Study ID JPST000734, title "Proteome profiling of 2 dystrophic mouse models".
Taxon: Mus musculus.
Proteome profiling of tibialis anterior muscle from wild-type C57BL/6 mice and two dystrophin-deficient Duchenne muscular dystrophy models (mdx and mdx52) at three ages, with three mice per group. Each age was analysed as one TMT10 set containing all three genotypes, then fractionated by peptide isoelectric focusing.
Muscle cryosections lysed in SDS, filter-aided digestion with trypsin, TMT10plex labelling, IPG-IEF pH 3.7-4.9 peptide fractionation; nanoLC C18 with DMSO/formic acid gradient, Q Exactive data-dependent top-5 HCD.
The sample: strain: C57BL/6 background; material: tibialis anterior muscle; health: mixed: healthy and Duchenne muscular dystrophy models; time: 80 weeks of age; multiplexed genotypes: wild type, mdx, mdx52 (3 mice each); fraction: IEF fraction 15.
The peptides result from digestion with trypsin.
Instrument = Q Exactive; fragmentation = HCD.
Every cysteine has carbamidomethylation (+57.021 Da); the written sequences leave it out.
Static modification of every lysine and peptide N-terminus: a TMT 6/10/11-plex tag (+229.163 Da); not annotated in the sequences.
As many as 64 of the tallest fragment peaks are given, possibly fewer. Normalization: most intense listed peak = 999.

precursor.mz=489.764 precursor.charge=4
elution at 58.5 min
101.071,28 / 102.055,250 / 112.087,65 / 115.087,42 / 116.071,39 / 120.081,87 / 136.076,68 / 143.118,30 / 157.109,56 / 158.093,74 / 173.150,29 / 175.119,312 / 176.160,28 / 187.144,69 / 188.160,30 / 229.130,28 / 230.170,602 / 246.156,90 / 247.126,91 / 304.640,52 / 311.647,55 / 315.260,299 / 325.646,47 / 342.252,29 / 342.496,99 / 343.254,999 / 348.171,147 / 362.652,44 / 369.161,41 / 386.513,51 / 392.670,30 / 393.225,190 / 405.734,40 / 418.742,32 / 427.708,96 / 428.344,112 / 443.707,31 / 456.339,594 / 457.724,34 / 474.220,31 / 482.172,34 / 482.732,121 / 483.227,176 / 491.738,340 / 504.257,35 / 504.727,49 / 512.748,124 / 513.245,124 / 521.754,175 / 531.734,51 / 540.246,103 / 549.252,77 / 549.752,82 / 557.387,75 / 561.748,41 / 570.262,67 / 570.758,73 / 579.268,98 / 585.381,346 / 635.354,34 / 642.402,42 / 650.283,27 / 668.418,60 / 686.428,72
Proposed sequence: LLETIDQLQLEFAR plus a calcium ion in place of two protons (+37.947 Da), site not determined - good
Neutral mass: 1955.027 Da
Fragment ions: [(343.254, "b1"), (230.170, "intact tag"), (456.339, "b2"), (585.381, "b3"), (175.119, "y1"), (315.260, "a1"), (102.055, "immonium E"), (393.225, "y3"), (521.754, "y8(2+)"), (513.245, "y8-NH3(2+)"), (512.748, "y8-H2O(2+)"), (428.344, "a2"), (579.268, "y9(2+)"), (246.156, "y2"), (120.081, "immonium F"), (557.387, "a3"), (158.093, "y1-NH3"), (570.758, "y9-NH3(2+)"), (686.428, "b4"), (570.262, "y9-H2O(2+)"), (112.087, "immonium R-NH3"), (668.418, "b4-H2O"), (157.109, "y1-H2O"), (457.724, "y7(2+)"), (392.670, "y6-NH3(2+)"), (101.071, "immonium Q"), (229.130, "y2-NH3")]